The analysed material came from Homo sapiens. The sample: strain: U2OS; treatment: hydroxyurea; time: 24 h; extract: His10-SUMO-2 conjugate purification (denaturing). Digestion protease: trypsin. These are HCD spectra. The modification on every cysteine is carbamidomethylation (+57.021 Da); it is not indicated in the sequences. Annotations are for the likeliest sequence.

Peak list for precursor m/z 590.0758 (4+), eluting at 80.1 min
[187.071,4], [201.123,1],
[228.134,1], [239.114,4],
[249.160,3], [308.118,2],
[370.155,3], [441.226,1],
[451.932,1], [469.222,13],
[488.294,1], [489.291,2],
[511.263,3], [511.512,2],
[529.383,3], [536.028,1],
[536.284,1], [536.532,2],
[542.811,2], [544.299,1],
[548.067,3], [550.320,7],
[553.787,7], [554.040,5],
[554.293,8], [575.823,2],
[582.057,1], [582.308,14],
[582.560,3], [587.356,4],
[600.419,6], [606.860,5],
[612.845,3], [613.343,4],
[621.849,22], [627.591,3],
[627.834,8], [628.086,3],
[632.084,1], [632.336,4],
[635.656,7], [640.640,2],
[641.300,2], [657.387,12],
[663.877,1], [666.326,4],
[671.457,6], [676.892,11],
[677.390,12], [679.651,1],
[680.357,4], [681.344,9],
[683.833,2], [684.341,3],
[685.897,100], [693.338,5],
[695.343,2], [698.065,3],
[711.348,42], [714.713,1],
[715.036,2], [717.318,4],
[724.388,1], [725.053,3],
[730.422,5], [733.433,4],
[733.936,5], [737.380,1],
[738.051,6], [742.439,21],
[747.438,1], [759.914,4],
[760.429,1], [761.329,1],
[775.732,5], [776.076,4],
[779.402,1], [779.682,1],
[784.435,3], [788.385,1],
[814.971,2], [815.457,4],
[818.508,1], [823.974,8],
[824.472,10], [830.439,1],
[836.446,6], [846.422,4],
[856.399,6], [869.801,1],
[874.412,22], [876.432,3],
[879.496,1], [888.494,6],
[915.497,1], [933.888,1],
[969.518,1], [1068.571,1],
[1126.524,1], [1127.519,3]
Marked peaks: y4 488.29; y5 587.36; y9^2 550.32; y10^2 606.86; y11^2 657.39; y12^2 685.90; y13^2 742.44; y14^2 823.97; y15^2 888.49; b2 239.11; b3 370.16; b4 469.22; b5 582.31; b6 711.35; b7 874.41; y8-17 969.52; y12-18^2 676.89; y12-17^2 677.39; y13-18^2 733.43; y14-18^2 814.97; y14-17^2 815.46; b6-18 693.34; b7-18 856.40; a4 441.23; a7 846.42; y13-18^2+i 733.94; y14^2+i 824.47
Match: HTMVIEYIGTIIRNEVANRK
Assignment confidence: secure
Alternatives: none found
PTMs: none; Elemental formula: C103H173N31O30S; Calculated monoisotopic mass: 2356.2685 Da; Precursor error: +2.4 ppm; Matched intensity: 60%; Order taken from the database: H1-T2, I12-E15, A17-K20